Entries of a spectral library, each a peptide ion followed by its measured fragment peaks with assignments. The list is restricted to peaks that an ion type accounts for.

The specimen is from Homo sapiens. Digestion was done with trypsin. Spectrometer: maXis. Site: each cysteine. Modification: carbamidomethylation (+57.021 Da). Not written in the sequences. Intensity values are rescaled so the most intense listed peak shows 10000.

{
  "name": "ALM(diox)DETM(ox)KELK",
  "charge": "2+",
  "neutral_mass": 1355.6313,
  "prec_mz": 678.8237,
  "x": [348.159, 371.232, 408.106, 463.179, 505.251, 517.330, 600.374, 664.381, 675.277, 701.420, 765.417, 894.461, 945.491, 1033.452, 1079.430, 1097.449, 1108.515, 1154.498, 1172.513, 1210.546, 1211.539, 1221.602, 1285.595, 1356.640],
  "I": [388, 116, 352, 199, 114, 206, 195, 380, 140, 114, 358, 533, 190, 246, 125, 470, 529, 130, 3198, 135, 199, 830, 1896, 10000],
  "label": ["b3", "y3-H2O", "M(diox)DE internal", "b4", "y8++", "y4", "y5-CH4SO", "y5", "b6-H2O", "y6-CH4SO", "y6", "y7", "y8-CH4SO", "b9-CH4SO", "b9-H2O", "b9", "y9-CH4SO", "y9-H2O", "y9", "b10", "b10 iso1", "y10-CH4SO", "y10", "precursor"]
}
ID confidence: good

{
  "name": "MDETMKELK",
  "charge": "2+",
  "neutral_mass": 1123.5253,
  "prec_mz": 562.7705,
  "x": [260.143, 328.115, 346.127, 366.212, 371.227, 477.164, 517.332, 553.768, 648.377, 731.410, 736.301, 749.427, 860.455, 865.341, 878.468, 975.468, 993.495, 1124.536],
  "I": [470, 318, 681, 354, 1304, 370, 2925, 1318, 2185, 459, 371, 2045, 2019, 1052, 5557, 638, 5415, 10000],
  "label": ["MK internal", "DET-H2O internal", "DET internal", "y6-H2O++", "y3-H2O", "b4", "y4", "precursor-H2O++", "y5", "y6-H2O", "b6", "y6", "y7-H2O", "b7", "y7", "y8-H2O", "y8", "precursor"]
}
ID confidence: firm